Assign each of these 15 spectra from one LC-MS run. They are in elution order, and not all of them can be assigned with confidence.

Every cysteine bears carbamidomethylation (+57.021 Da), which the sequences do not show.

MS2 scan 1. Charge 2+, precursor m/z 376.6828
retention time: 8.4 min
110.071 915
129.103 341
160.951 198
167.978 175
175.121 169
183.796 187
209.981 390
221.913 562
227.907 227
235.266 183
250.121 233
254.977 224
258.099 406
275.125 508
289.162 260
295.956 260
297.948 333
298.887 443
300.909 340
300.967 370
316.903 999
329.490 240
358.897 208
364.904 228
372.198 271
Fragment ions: 129.103 [y1-H2O]
Sequence: KSSGMDK, probability 60%

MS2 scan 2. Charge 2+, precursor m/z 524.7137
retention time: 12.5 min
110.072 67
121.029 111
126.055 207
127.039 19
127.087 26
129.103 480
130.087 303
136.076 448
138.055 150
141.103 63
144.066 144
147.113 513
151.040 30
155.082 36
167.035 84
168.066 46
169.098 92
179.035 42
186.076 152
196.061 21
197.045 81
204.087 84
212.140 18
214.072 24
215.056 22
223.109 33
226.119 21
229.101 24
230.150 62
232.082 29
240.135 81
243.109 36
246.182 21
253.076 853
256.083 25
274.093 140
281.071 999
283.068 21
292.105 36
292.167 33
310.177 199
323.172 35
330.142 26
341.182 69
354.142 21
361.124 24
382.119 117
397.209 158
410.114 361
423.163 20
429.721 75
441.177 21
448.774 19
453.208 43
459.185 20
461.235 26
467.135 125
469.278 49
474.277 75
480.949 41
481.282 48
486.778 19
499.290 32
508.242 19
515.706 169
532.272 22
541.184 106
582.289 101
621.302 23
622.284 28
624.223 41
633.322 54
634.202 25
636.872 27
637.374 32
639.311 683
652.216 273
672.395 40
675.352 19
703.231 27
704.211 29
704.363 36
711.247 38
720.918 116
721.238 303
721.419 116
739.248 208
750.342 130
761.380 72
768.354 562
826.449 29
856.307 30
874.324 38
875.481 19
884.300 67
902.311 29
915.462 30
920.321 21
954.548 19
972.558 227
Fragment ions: 639.311 [y5-H2O], 147.113 [y1], 129.103 [y1-H2O], 136.076 [Y immonium], 721.238 [b6-H2O], 130.087 [y1-NH3], 652.216 [b5], 739.248 [b6], 310.177 [y2], 515.706 [p-H2O++], 397.209 [y3], 884.300 [b7-H2O], 624.223 [a5], 874.324 [a7], 292.167 [y2-H2O], 902.311 [b7], 634.202 [b5-H2O]
Sequence: CACPYSYK, probability 50%
Probable co-eluting peptide: MGPGATAGGAEK/2 at m/z 523.75, with 461.235 [y5], 532.272 [y6], 633.322 [y7], 761.380 [y9]

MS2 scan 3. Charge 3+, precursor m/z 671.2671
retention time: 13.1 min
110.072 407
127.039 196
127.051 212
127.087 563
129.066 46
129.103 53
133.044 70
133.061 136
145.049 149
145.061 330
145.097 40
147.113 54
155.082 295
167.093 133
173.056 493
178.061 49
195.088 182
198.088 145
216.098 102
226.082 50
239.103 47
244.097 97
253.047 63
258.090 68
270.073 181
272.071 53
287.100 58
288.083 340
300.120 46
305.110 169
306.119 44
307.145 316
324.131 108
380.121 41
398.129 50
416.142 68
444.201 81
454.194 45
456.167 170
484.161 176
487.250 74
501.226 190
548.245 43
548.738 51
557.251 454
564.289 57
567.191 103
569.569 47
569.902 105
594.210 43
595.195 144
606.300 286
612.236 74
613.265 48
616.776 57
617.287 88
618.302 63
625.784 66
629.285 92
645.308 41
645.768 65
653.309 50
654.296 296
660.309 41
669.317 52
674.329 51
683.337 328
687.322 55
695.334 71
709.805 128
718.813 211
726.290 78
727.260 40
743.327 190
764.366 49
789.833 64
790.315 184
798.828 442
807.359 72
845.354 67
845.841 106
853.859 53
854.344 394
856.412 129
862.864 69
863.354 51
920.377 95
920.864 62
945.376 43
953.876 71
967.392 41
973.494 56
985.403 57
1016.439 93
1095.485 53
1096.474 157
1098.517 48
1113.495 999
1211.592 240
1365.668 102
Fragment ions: 173.056 [b2], 798.828 [y13++], 854.344 [y14-NH3++], 288.083 [b3], 145.061 [a2], 307.145 [y2], 654.296 [y11++], 718.813 [y12++], 790.315 [y13-NH3++], 270.073 [b3-H2O], 920.377 [y15++], 133.044 [C(cam) immonium], 862.864 [y14++], 416.142 [b4], 789.833 [y13-H2O++], 147.113 [y1], 853.859 [y14-H2O++], 129.103 [y1-H2O], 398.129 [b4-H2O]
Sequence: DGDQCETSPCQNQGKCK, probability 90%

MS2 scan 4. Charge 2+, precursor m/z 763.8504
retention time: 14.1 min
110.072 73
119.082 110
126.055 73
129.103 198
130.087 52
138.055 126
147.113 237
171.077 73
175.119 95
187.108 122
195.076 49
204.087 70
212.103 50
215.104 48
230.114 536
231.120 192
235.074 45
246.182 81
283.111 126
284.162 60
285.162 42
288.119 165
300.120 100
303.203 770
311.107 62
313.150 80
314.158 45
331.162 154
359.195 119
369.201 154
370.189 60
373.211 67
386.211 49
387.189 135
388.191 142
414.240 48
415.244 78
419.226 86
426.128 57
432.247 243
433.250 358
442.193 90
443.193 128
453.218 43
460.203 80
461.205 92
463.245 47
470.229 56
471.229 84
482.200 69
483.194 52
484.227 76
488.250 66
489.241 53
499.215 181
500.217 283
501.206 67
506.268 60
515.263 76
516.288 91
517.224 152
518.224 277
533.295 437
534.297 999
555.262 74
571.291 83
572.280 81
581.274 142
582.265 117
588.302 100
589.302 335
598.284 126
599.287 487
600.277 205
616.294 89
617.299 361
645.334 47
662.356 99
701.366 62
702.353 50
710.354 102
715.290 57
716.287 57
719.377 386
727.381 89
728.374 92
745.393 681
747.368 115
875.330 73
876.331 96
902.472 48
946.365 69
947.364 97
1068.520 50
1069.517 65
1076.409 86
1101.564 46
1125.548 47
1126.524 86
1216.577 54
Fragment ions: 147.113 [y1], 129.103 [y1-H2O], 283.111 [a2], 419.226 [y4], 311.107 [b2], 130.087 [y1-NH3], 902.472 [y8], 1101.564 [y10]
Sequence: M[+15.9949]YDAQQQQVGTNK, probability 90%

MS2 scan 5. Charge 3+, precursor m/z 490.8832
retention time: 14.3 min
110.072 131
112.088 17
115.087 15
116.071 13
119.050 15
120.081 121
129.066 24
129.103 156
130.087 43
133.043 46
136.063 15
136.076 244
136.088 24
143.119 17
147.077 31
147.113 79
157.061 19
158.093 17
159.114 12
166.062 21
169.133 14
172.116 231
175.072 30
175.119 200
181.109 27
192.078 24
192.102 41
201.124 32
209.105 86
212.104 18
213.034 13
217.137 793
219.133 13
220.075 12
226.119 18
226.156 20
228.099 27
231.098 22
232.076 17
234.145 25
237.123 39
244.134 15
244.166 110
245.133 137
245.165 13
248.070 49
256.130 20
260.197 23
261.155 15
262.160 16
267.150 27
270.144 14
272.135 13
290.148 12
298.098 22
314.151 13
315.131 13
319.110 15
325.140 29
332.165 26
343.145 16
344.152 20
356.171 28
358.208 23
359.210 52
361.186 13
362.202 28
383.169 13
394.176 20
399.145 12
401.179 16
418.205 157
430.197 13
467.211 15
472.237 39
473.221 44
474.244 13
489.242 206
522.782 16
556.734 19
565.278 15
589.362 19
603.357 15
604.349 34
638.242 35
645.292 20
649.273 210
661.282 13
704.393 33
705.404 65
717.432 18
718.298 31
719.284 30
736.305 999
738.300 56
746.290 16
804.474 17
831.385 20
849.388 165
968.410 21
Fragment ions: 129.103 [y1-H2O], 110.072 [H immonium], 120.081 [F immonium], 209.105 [b2], 147.113 [y1], 133.043 [C(cam) immonium], 130.087 [y1-NH3], 638.242 [y5], 356.171 [b3], 181.109 [a2], 234.145 [y2], 968.410 [y8], 394.176 [y3], 344.152 [b6-H2O++]
Sequence: AHFFSDKDECSK, probability 90%

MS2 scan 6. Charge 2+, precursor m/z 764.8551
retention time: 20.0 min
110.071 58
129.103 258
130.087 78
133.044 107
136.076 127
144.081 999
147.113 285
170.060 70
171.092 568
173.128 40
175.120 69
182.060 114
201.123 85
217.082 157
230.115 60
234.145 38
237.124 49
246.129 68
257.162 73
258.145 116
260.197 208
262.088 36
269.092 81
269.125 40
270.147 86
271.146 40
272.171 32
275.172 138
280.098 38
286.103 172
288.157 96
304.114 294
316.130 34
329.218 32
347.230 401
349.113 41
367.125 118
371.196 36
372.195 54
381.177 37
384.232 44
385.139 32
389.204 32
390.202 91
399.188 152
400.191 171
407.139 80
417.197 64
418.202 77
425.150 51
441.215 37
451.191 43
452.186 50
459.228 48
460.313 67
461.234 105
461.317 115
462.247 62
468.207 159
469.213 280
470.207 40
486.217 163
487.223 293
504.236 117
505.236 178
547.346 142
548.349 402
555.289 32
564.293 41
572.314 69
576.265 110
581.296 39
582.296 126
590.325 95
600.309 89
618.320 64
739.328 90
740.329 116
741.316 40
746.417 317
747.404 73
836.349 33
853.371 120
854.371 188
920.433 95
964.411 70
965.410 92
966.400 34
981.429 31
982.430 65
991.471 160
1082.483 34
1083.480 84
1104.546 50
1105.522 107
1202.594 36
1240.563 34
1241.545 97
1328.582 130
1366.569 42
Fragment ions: 147.113 [y1], 129.103 [y1-H2O], 991.471 [y10], 136.076 [Y immonium], 133.044 [C(cam) immonium], 920.433 [y9], 407.139 [b3-H2O], 130.087 [y1-NH3], 425.150 [b3], 1104.546 [y11], 237.124 [a2], 234.145 [y2]
Sequence: YTCIASNEAGEVSK, probability 90%

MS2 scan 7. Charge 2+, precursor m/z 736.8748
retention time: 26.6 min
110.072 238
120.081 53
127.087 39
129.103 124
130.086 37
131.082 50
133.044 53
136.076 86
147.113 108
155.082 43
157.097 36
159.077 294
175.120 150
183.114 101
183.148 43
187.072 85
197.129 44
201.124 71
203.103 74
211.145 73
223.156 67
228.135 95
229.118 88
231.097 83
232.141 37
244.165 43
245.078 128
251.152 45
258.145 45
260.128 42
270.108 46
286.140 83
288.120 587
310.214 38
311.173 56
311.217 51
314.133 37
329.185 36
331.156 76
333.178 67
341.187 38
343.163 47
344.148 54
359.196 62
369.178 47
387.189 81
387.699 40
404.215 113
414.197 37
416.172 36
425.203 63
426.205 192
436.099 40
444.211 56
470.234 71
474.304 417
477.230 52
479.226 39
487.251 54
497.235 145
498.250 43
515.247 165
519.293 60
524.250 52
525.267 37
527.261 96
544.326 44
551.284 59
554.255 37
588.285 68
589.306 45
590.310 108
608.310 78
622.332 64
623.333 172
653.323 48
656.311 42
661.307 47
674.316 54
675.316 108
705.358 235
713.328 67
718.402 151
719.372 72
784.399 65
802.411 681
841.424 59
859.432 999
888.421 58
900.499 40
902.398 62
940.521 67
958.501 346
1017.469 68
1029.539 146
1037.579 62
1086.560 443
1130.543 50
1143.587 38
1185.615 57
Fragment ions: 859.432 [y9], 802.411 [y8], 288.120 [b3], 1086.560 [y12], 958.501 [y10], 159.077 [b2], 705.358 [y7], 515.247 [b6], 1029.539 [y11], 497.235 [b6-H2O], 129.103 [y1-H2O], 404.215 [y4], 147.113 [y1], 527.261 [int. PPGFAG], 228.135 [int. VGA], 229.118 [int. EV], 187.072 [int. GE], 286.140 [int. GEV], 387.189 [b4], 608.310 [y6], 201.124 [int. EV-CO], 333.178 [y3], 784.399 [y8-H2O], 359.196 [a4], 551.284 [y5], 841.424 [y9-H2O], 444.211 [b5], 487.251 [a6], 120.081 [F immonium], 131.082 [a2], 653.323 [b8-H2O], 369.178 [b4-H2O], 343.163 [int. GEVG], 270.108 [b3-H2O], 258.145 [y2-H2O], 155.082 [int. GP], 260.128 [a3], 127.087 [int. GP-CO], 130.086 [y1-NH3], 157.097 [int. VG]
Sequence: TGEVGAVGPPGFAGEK, probability 99%

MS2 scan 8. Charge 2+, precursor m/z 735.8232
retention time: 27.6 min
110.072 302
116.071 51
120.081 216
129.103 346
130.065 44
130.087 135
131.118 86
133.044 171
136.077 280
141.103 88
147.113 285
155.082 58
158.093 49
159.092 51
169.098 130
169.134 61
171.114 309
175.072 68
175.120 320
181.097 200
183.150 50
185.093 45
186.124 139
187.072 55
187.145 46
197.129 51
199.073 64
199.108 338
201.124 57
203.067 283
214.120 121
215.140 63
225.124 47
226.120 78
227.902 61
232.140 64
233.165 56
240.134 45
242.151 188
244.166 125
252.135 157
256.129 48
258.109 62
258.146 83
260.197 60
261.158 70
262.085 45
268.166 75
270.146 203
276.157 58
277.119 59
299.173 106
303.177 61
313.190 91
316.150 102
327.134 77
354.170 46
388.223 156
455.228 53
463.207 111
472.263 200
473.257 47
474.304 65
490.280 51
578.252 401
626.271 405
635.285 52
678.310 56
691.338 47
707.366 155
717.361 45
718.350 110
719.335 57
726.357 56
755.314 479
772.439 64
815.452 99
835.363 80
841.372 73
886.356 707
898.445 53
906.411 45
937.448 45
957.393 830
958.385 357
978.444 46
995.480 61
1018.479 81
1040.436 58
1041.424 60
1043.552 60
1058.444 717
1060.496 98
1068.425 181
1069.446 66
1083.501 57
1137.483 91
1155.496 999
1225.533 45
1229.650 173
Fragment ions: 1155.496 [y9], 957.393 [y7], 1058.444 [y8], 886.356 [y6], 755.314 [y5], 626.271 [y4], 578.252 [y9++], 199.108 [int. PT], 175.120 [y1], 171.114 [int. PT-CO], 203.067 [b2], 136.077 [Y immonium], 270.146 [int. PTA], 181.097 [int. PT-H2O], 133.044 [C(cam) immonium], 252.135 [int. PTA-H2O], 463.207 [y3], 316.150 [b3], 1137.483 [y9-H2O], 175.072 [a2], 303.177 [y2], 1041.424 [y8-NH3], 1040.436 [y8-H2O], 158.093 [y1-NH3]
Sequence: SDLPTAMEYCQR, probability 99%

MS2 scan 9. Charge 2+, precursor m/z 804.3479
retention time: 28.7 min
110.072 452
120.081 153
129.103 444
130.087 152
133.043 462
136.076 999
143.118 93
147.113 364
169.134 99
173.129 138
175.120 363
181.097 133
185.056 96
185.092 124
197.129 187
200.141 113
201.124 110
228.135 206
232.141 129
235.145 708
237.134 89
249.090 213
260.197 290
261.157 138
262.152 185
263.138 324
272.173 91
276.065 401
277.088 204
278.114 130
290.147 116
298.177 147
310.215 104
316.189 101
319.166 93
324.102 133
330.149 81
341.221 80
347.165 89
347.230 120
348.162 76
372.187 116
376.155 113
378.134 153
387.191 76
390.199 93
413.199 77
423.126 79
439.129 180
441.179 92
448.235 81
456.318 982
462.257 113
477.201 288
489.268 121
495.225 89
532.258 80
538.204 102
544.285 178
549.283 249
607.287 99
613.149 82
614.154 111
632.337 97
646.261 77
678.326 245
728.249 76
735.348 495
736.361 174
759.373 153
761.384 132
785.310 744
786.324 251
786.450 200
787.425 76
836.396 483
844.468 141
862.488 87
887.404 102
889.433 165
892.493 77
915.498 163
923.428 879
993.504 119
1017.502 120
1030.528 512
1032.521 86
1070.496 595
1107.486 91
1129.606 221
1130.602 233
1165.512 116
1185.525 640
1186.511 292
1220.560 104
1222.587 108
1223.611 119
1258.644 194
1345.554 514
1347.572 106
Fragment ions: 136.076 [Y immonium], 923.428 [y8], 235.145 [a2], 1185.525 [y10], 1070.496 [y9], 1345.554 [y11], 735.348 [y6], 836.396 [y7], 133.043 [C(cam) immonium], 175.120 [y1], 263.138 [b2], 549.283 [y4], 678.326 [y5], 439.129 [int. YCD], 120.081 [F immonium], 448.235 [y3], 532.258 [y4-NH3]
Sequence: VYCDFSTGETCIR, probability 99%

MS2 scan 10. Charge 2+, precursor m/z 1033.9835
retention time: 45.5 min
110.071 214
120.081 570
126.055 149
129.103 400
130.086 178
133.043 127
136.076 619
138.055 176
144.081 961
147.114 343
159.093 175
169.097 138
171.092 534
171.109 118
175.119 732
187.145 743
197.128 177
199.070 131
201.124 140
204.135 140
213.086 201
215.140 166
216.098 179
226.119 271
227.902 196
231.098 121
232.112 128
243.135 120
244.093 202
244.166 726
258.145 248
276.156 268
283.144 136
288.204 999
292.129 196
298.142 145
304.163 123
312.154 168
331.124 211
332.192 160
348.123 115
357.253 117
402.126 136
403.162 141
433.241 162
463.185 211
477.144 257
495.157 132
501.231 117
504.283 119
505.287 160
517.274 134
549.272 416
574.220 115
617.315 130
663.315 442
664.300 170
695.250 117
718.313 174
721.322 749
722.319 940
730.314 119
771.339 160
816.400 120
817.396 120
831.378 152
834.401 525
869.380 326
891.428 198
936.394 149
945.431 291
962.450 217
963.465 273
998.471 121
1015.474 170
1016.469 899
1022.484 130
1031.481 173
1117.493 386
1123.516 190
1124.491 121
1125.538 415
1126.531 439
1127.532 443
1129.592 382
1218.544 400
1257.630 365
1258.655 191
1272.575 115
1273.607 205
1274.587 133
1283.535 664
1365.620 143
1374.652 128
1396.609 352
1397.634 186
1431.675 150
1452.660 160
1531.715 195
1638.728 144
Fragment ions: 288.204 [y2], 175.119 [y1], 1283.535 [y10], 891.428 [y7], 1123.516 [y9], 298.142 [b3-H2O], 1638.728 [y13], 169.097 [b2-H2O], 133.043 [C(cam) immonium]
Sequence: VSELNQLCTMEEVDMIR, probability 90%

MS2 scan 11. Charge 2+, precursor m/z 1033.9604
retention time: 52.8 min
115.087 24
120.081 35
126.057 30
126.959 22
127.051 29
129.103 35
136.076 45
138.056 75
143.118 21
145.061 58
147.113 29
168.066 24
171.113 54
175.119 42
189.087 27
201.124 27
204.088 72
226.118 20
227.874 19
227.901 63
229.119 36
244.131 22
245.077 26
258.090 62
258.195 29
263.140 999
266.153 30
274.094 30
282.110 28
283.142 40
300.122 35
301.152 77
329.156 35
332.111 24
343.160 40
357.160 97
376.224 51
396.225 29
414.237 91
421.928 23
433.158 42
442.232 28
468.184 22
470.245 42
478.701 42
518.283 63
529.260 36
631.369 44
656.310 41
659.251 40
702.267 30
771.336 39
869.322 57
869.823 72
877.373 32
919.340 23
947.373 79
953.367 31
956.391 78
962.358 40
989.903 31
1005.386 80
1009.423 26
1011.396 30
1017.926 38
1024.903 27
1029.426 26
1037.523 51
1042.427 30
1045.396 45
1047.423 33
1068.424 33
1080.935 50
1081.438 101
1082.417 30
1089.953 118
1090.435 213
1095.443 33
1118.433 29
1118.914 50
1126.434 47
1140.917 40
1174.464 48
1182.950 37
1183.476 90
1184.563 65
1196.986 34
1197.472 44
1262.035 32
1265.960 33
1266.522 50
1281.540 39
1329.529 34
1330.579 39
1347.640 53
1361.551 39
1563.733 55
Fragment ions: 1184.563 [y9], 518.283 [y4], 1563.733 [y12], 1347.640 [y10], 1037.523 [y8], 136.076 [Y immonium], 631.369 [y5], 433.158 [b4], 129.103 [y1-H2O], 120.081 [F immonium], 300.122 [b3-H2O], 702.267 [b7-H2O], 147.113 [y1], 189.087 [b2]
Sequence: TSEDASEYFENYIEELK, probability 90%

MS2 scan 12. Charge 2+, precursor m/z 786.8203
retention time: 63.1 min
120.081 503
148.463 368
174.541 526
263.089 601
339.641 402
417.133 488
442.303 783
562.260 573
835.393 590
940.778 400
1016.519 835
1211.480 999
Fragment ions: 562.260 [y4]
Sequence: EYINECDSDYHK, probability 60%

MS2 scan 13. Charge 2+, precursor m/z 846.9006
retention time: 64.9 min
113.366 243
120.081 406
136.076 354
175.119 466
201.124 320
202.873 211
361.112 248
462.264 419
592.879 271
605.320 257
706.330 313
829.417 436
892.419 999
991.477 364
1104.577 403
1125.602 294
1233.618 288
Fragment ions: -
Sequence: no confident match

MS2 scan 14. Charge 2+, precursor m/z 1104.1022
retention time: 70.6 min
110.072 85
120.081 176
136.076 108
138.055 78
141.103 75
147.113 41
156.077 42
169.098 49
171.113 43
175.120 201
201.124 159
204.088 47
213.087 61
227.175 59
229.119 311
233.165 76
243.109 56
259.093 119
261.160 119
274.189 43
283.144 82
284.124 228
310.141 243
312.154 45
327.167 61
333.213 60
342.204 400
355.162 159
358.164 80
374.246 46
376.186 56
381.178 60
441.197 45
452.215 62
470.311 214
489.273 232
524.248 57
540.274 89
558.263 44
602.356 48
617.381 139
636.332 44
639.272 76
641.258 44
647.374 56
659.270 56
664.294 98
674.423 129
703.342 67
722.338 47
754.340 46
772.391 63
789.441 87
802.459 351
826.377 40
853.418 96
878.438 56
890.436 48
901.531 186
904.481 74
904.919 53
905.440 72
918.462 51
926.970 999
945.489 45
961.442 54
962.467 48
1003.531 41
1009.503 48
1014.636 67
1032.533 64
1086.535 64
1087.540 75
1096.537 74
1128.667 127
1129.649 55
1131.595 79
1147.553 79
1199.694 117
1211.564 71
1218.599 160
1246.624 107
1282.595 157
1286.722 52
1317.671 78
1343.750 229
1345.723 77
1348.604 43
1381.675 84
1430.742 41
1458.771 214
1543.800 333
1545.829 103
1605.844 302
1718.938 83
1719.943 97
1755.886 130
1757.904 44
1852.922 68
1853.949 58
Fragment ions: 342.204 [b3], 802.459 [y7], 229.119 [b2], 1605.844 [y15], 489.273 [b4], 1343.750 [y13], 1458.771 [y14], 470.311 [y4], 175.120 [y1], 901.531 [y8], 120.081 [F immonium], 201.124 [a2], 617.381 [y5], 1128.667 [y10], 1199.694 [y11], 1719.943 [y16 13C], 1718.938 [y16], 376.186 [int. LFD], 1286.722 [y12], 602.356 [b5], 374.246 [int. ILF], 274.189 [y2]
Sequence: DILFLFDGSANLVGQFPVVR, probability 99%

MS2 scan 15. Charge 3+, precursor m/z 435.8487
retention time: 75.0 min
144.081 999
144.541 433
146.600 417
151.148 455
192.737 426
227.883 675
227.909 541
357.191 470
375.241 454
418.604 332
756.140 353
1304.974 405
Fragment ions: 375.241 [y3]
Sequence: SCMCTAGYSLR, probability 60%

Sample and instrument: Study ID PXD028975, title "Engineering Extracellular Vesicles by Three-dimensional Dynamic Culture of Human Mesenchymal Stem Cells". Organism(s): Homo sapiens. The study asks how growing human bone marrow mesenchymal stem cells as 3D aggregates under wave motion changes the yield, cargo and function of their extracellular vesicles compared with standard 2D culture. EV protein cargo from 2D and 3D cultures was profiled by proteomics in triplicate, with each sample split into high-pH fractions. The sample: strain: primary bone marrow mesenchymal stem cells; material: extracellular vesicles from conditioned medium; treatment: 3D dynamic aggregate culture; medium: alpha-MEM with 10% EV-depleted fetal bovine serum; extract: PEG precipitation, S-trap digest, high pH reversed-phase fractionation. Proteins were subjected to digestion with trypsin. Instrument used: Q Exactive HF.